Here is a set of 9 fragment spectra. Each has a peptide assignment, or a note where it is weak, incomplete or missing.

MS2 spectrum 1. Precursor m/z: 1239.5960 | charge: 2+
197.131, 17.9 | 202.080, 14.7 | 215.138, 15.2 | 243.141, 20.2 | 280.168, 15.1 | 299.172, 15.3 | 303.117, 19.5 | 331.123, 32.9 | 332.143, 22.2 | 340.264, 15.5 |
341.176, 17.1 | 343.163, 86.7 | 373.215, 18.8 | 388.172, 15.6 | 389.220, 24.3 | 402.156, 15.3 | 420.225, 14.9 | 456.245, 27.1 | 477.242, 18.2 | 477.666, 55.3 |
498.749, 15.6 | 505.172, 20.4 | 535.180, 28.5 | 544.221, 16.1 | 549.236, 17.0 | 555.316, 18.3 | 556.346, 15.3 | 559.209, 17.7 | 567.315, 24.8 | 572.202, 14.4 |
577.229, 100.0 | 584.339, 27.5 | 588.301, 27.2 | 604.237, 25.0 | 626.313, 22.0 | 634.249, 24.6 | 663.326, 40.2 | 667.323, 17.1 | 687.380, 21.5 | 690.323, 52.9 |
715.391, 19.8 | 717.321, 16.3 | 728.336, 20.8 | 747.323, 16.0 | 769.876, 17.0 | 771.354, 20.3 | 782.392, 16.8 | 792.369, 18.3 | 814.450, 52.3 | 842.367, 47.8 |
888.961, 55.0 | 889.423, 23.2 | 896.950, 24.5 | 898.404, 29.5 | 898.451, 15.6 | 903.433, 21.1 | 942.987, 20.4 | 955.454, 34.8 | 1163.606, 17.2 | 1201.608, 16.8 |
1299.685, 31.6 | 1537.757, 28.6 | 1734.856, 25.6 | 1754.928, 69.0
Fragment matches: y3 at 420.225; y4 at 477.242; y5 at 663.326; y6 at 792.369; b5 at 584.339; b7 at 814.450; b5-NH3 at 567.315; a5 at 556.346
Possible identities:
#1 KIDNLMVEELDGSKNEWGWSK - 0.90
Cleavages seen: 6 of 20 | Protein match: Enolase (ENO, Q8IJN7) | Order not fixed by the main ion series: K1-L5, M6-V7, E8-N15, W19-K21

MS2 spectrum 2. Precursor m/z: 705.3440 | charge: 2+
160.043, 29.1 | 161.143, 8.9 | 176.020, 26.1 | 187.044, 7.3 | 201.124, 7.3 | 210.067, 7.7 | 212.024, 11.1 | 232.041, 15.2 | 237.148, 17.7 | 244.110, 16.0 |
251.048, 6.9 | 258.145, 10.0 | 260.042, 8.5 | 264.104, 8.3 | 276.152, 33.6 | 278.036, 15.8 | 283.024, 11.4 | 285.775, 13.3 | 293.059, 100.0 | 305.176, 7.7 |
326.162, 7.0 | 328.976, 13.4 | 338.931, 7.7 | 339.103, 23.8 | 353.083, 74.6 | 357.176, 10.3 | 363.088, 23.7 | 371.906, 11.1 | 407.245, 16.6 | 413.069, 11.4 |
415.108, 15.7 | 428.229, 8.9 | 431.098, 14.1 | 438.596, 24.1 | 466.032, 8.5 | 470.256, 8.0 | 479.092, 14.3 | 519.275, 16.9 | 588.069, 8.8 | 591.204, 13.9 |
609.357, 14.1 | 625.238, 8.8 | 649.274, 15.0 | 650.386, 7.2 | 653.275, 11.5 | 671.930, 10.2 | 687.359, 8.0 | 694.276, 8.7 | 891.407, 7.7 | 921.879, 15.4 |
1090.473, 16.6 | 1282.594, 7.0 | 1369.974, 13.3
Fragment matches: y2 at 276.152; y4 at 519.275; b2 at 258.145; b5 at 649.274; b7 at 891.407
Possible identities:
#1 KEDFEELKDEK - 0.90
Cleavages seen: 4 of 10 | Protein match: Polyadenylate-binding protein-interacting protein 1, putative (PF3D7_1107300, Q8IIS9) | Order not fixed by the main ion series: K1-E2, D3-E5, E6-L7, K8-D9, E10-K11

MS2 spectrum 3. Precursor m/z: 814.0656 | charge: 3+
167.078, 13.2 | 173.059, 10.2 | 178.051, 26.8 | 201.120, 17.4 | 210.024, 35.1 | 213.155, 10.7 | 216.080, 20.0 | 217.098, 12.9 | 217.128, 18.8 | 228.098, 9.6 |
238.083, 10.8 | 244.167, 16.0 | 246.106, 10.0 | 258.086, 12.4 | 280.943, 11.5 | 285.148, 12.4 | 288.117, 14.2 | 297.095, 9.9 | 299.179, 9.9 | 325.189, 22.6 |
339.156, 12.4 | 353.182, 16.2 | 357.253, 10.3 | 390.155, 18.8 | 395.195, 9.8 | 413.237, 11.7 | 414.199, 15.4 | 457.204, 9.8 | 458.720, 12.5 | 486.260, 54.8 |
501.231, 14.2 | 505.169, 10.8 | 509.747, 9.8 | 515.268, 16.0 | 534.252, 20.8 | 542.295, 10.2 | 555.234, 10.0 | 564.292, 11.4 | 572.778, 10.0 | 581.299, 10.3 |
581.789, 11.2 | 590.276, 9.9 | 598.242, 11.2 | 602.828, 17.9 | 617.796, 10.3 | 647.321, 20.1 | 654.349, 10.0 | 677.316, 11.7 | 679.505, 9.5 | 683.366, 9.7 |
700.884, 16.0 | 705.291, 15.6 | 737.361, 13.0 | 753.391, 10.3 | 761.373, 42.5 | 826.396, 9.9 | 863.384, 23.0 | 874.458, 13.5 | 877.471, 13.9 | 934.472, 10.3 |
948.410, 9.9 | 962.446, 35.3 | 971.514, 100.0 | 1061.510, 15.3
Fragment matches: y5 at 534.252; y7 at 761.373; y8 at 874.458; y9 at 971.514; y9++ at 486.260; b8 at 863.384; b9 at 962.446; b10 at 1061.510; internal TGS-H2O at 228.098; internal TGS at 246.106; internal PIN at 325.189
Possible identities:
#1 IGDIM[+15.9949]TTDVVTGSYPINLSDANK - 0.90
Cleavages seen: 7 of 22 | Protein match: Inosine-5'-monophosphate dehydrogenase (PF3D7_0920800, Q8I2U5) | Order not fixed by the main ion series: I1-D8, T11-Y14, N17-L18, S19-K23

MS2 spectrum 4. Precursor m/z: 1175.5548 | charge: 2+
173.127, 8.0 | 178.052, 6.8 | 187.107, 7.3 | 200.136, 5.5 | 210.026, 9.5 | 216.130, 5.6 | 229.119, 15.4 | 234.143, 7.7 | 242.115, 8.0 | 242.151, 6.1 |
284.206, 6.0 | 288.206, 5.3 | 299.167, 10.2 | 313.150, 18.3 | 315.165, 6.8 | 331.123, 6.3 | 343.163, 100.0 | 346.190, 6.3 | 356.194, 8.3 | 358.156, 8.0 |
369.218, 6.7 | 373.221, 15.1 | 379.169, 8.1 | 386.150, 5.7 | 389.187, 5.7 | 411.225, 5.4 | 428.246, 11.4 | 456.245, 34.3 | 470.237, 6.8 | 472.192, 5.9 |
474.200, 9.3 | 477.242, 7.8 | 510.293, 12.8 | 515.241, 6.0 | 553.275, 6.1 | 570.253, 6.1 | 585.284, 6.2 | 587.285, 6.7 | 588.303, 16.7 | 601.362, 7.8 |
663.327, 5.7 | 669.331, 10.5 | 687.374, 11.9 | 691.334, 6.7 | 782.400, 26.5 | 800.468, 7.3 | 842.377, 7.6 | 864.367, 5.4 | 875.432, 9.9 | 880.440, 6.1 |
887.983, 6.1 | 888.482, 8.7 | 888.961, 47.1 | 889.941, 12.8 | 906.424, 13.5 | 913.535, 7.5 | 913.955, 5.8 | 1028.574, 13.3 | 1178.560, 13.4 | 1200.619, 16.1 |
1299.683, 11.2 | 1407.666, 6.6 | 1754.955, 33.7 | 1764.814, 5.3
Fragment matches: y2 at 234.143; y4 at 477.242; y5 at 663.327; y7 at 906.424; y10 at 1178.560; b2 at 229.119; b3 at 343.163; b4 at 456.245; b5 at 587.285; y2-H2O at 216.130; b5-NH3 at 570.253; b6-NH3 at 669.331; a3 at 315.165; internal DNLM at 474.200
Possible identities:
#1 IDNLMVEELDGSKNEWGWSK - 0.90
Cleavages seen: 9 of 19 | Protein match: Enolase (ENO, Q8IJN7) | Order not fixed by the main ion series: I1-D2, V6-D10, G11-K13, N14-E15, G17-W18, S19-K20

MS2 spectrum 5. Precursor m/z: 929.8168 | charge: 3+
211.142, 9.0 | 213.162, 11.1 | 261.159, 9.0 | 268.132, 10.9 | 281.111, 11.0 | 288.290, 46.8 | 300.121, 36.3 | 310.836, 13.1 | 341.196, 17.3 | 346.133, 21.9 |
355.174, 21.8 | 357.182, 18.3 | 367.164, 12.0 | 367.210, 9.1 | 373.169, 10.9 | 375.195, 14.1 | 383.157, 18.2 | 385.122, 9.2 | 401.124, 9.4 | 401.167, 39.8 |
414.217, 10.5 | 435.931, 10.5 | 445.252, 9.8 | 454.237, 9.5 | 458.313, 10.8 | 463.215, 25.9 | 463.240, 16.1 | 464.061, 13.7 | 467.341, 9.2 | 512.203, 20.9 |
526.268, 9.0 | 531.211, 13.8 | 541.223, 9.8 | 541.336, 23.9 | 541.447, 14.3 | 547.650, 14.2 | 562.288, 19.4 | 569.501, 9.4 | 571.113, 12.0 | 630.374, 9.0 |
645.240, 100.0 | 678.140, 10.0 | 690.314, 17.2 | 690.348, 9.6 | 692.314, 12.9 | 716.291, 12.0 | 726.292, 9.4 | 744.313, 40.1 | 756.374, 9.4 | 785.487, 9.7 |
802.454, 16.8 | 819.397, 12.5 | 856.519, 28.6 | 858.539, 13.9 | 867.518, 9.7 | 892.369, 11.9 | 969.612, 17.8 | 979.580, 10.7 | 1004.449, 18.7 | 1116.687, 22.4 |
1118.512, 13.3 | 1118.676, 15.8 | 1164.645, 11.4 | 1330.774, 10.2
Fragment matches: y2 at 261.159; y4 at 463.215; y5 at 562.288; y6 at 690.348; y7 at 819.397; b9 at 979.580
Possible identities:
#1 IDLSNPLLLQYNWVIWEQVSDNK - 0.90
Cleavages seen: 6 of 22 | Protein match: Eukaryotic translation initiation factor 4E (PF3D7_0315100, O97266) | Order not fixed by the main ion series: I1-L9, Q10-W16, S20-D21, N22-K23

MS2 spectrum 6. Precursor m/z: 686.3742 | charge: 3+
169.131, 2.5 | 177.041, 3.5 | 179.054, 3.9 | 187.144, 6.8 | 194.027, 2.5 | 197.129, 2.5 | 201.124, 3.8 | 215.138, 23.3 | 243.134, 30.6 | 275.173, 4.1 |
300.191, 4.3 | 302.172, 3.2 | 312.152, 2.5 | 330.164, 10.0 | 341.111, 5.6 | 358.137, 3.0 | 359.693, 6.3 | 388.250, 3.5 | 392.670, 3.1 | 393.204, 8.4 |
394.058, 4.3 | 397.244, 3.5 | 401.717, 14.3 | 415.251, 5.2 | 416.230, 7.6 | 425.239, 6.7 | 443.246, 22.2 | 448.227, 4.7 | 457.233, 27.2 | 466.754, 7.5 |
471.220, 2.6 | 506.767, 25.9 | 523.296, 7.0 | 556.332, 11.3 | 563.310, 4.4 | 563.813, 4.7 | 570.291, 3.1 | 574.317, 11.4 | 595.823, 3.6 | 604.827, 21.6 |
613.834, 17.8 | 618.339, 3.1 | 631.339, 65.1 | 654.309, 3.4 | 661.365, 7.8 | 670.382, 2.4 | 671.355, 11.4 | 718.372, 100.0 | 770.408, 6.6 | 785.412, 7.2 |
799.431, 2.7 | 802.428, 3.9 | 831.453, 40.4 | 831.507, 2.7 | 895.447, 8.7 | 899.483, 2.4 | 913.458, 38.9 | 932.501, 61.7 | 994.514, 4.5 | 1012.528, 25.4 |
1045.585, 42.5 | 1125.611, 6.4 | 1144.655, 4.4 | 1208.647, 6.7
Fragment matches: y2 at 275.173; y3 at 388.250; y5 at 574.317; y6 at 631.339; y7 at 718.372; y8 at 831.453; y8++ at 416.230; y9 at 932.501; y9++ at 466.754; y10 at 1045.585; y10++ at 523.296; y11 at 1144.655; b2 at 243.134; b3 at 330.164; b4 at 443.246; b5 at 556.332; b6 at 671.355; b8 at 913.458; b9 at 1012.528; b10 at 1125.611; y17-NH3++ at 899.483; b3-H2O at 312.152; b4-H2O at 425.239; b8-H2O at 895.447; b9-H2O at 994.514; b11-H2O at 1208.647; a2 at 215.138; a3 at 302.172; a4 at 415.251; internal SI at 201.124; internal DNQ at 358.137; internal LDNQ at 471.220
Possible identities:
#1 IESILDNQVLTLSGGELQK - 0.99
Cleavages seen: 14 of 18 | Protein match: ABC transporter E family member 1, putative (PF3D7_1368200, Q8I6Z4) | Order not fixed by the main ion series: I1-E2, N7-Q8, G15-E16, Q18-K19

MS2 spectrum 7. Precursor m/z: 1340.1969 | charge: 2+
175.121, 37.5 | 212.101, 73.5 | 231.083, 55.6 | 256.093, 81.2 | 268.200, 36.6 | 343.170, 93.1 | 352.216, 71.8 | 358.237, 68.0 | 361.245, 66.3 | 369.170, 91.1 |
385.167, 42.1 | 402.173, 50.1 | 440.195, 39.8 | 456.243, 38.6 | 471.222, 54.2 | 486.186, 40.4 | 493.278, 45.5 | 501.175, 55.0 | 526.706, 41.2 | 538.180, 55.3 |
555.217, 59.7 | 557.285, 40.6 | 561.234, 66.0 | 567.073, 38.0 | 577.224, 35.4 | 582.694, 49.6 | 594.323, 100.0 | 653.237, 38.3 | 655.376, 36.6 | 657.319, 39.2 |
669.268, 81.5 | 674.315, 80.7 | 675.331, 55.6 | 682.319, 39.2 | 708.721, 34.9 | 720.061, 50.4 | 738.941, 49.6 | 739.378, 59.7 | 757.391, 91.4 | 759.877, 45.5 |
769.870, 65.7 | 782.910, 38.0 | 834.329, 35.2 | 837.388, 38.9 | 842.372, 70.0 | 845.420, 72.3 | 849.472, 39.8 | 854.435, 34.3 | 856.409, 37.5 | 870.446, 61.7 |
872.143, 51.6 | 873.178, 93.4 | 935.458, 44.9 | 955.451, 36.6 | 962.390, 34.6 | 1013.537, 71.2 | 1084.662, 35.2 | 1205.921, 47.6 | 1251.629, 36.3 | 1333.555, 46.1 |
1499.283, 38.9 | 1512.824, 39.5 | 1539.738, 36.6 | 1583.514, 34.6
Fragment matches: y1 at 175.121; b4 at 493.278; b5 at 594.323; b6 at 757.391; b7 at 854.435; b6-H2O at 739.378; b12-NH3++ at 675.331
Possible identities:
#1 EIIHTYPNTPISIC[+57.0215]TPNNVIGGLR - 0.60

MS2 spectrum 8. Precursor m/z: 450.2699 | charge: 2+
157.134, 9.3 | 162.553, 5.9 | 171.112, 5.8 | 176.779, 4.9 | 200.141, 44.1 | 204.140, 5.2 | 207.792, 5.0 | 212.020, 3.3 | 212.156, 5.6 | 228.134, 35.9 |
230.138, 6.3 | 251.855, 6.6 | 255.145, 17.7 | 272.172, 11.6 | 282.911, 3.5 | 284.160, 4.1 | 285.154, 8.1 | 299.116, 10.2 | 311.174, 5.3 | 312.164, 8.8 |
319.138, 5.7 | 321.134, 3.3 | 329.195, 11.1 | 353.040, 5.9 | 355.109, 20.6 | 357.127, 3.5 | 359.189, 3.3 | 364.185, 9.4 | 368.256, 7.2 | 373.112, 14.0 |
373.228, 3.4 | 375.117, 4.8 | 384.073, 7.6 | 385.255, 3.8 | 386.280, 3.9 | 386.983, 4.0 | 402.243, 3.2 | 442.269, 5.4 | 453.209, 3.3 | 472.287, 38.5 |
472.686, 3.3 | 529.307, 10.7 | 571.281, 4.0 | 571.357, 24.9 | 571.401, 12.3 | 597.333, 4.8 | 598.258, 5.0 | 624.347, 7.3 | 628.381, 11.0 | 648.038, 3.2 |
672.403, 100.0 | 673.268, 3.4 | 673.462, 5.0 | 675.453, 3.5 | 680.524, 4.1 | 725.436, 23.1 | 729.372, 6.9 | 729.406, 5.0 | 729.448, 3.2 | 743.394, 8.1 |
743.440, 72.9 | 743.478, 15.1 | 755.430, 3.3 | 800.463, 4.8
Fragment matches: -
Possible identities: unidentified

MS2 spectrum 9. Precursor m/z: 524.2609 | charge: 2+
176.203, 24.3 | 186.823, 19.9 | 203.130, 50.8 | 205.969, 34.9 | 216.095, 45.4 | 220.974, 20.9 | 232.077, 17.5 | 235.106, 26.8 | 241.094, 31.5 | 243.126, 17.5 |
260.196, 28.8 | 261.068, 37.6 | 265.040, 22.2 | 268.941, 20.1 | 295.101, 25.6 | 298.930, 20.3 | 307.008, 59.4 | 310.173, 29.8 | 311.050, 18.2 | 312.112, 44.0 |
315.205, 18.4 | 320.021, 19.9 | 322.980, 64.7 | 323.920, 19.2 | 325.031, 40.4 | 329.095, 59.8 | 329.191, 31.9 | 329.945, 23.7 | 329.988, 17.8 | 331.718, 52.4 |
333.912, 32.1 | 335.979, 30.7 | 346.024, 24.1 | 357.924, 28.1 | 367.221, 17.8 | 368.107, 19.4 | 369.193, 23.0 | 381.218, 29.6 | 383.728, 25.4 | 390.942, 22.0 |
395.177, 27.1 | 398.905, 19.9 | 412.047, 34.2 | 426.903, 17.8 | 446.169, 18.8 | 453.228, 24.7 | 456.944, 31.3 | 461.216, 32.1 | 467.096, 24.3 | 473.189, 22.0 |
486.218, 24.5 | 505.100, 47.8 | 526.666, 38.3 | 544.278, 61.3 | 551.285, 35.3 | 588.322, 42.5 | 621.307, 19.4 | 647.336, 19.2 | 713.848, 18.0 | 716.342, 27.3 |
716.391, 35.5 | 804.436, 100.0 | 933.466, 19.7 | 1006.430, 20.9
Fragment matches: y2 at 310.173; y3 at 381.218; y4 at 544.278; y6 at 804.436; y7 at 933.466; a2 at 216.095
Possible identities:
#1 NEFLYAYK - 0.80

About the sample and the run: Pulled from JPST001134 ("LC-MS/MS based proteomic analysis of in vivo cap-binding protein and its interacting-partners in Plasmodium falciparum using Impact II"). The sample under study is from Plasmodium falciparum 3D7. Digested with trypsin. The instrument in this experiment was impact II.